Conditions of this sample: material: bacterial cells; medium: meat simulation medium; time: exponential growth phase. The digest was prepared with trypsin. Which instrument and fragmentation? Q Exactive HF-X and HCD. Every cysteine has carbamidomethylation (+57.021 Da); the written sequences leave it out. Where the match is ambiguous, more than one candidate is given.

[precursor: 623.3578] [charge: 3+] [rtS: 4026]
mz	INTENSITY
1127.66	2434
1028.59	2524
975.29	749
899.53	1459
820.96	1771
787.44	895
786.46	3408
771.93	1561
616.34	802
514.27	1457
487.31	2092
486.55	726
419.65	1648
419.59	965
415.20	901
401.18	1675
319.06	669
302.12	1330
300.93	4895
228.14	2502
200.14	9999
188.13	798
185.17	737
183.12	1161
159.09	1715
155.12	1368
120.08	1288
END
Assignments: {"487.31": "y4", "616.34": "y5 +E", "786.46": "y7 +GI", "899.53": "y8 +L", "1028.59": "y9 +E", "1127.66": "y10 +V", "820.96": "y14++", "228.14": "b2 +NI", "200.14": "a2", "302.12": "internal DW", "415.20": "internal DWL", "514.27": "internal IVDW", "159.09": "Imm-W"}
Peptide candidates:
#1 NIVDWLVELGIEPSKR, probability 0.90
Matched intensity: 63%
Bonds covered: 7 of 15
Protein's organism: Carnobacterium maltaromaticum
Neutral mass: 1867.052 Da
Order taken from the database: N1-I2, V3-L6, G10-I11, P13-R16